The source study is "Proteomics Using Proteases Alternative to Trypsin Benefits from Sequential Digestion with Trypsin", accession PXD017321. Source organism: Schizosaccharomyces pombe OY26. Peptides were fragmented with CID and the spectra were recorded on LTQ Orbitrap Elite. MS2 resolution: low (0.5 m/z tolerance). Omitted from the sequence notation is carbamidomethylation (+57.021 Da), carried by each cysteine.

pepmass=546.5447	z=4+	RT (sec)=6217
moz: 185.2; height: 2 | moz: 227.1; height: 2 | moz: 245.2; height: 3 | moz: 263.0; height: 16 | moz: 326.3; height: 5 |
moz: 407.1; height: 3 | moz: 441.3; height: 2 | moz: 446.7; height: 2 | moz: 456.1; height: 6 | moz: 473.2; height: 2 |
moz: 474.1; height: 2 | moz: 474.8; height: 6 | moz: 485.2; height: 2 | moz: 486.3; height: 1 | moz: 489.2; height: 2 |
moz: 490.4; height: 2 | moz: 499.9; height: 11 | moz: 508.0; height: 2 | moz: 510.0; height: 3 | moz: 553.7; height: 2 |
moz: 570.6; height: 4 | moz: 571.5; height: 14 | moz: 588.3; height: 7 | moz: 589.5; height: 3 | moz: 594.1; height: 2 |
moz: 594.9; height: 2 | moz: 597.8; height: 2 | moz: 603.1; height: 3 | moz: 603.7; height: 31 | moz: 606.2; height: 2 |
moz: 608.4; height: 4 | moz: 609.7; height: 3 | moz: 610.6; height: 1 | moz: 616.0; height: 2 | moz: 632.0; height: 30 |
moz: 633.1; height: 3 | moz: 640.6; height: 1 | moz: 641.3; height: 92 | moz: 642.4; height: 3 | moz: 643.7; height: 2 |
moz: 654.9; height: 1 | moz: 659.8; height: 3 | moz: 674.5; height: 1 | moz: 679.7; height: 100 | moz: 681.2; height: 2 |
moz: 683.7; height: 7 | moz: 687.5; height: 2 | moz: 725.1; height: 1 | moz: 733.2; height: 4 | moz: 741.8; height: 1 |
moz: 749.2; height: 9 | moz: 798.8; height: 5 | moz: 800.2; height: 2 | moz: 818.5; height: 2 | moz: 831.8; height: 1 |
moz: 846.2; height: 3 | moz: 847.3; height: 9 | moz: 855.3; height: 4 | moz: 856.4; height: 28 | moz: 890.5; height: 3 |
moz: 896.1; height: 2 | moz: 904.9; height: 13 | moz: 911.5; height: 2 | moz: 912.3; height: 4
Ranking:
* IFRAKKFDVLFMVDPIDE | 99%
Modifications: none
Chemical formula: C103H159N23O27S
Calculated mass: 2182.1496 Da
Mass error: +0.0 ppm
Share of listed intensity explained: 64%
Backbone bonds with an ion: 6 of 17
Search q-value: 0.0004
Protein match: Heat shock protein 90 homolog (swo1, P41887)
Order not shown by the fragments: I1-M12
Explained peaks: 679.7 [b17(3+)] | 641.3 [b16(3+)] | 603.7 [b15(3+)] | 856.4 [b14(2+)] | 263.0 [y2] | 904.9 [b15(2+)] | 499.9 [b12(3+)] | 847.3 [b14-H2O(2+)] | 749.2 [b12(2+)] | 588.3 [y5] | 589.5 [y5+i]